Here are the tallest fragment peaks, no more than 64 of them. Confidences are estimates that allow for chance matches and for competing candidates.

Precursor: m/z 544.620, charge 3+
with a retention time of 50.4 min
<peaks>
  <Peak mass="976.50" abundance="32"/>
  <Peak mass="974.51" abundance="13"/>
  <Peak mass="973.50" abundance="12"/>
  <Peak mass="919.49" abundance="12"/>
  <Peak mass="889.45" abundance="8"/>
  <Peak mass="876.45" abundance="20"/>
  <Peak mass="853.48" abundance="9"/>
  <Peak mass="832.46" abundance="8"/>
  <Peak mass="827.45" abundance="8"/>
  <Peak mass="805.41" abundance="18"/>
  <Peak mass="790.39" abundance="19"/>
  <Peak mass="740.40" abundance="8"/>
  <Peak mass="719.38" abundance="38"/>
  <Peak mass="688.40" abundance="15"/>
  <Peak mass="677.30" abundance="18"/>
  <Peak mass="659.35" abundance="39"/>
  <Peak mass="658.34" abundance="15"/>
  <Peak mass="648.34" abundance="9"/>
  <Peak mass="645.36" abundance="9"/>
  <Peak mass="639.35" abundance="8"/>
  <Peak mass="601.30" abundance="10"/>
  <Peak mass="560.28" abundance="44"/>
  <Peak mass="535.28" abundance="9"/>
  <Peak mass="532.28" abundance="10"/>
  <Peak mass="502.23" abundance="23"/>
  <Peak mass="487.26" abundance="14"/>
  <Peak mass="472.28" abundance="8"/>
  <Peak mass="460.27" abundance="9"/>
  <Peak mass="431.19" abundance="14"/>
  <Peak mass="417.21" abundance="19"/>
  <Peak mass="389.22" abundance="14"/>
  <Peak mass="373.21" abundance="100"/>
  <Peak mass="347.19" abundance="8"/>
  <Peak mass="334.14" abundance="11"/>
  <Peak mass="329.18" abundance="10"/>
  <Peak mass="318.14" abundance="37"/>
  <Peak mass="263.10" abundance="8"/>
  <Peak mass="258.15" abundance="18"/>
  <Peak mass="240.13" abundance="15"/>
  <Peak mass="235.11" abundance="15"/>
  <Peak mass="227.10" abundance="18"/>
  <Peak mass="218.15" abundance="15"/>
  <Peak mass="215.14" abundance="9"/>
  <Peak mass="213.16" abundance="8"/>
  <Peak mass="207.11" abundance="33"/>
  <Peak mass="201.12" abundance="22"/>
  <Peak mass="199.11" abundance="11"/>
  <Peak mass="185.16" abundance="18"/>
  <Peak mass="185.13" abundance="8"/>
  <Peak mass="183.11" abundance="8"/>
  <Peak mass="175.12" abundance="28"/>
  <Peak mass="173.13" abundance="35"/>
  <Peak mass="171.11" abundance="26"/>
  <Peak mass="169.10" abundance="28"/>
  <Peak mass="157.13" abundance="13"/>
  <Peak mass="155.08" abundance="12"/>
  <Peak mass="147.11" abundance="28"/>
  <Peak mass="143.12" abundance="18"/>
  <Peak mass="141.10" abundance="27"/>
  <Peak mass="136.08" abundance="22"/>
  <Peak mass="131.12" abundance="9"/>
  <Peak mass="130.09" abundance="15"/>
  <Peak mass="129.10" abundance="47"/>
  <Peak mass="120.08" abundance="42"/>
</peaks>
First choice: GGKPGYVPAFDAVPEK
Reliability: 0.99
Modified residues: none; Chemical formula: C76H114N18O22; Monoisotopic mass: 1630.8355 Da; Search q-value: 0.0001; Protein match: Chloroplast light harvesting protein (PANT1444_LOCUS19398, A0A7S0I1R4); Protein positions: 151-166; Organism: Phaeocystis antarctica; Residues the ladder does not order: G1-Y6, D11-A12, P14-E15
Peaks accounted for: [(373.21, "y3"), (129.10, "y1-H2O"), (560.28, "b6"), (120.08, "imm F"), (659.35, "b7"), (318.14, "int. PGY"), (147.11, "y1"), (502.23, "int. PAFDA"), (136.08, "imm Y"), (876.45, "y8"), (417.21, "int. PGYV"), (805.41, "y7"), (258.15, "y2-H2O"), (130.09, "y1-NH3"), (658.34, "y6"), (487.26, "y9 2+"), (974.51, "b10"), (973.50, "y9"), (334.14, "int. AFD"), (601.30, "int. PAFDAV"), (472.28, "y4"), (827.45, "b9")]

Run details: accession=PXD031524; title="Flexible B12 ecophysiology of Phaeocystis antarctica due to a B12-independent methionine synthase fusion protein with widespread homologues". Organism of origin: Phaeocystis antarctica. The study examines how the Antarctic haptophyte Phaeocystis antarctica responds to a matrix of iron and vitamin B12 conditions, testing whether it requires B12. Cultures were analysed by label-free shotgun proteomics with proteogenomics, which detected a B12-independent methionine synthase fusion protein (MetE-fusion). Digest: trypsin. Instrument: Q Exactive.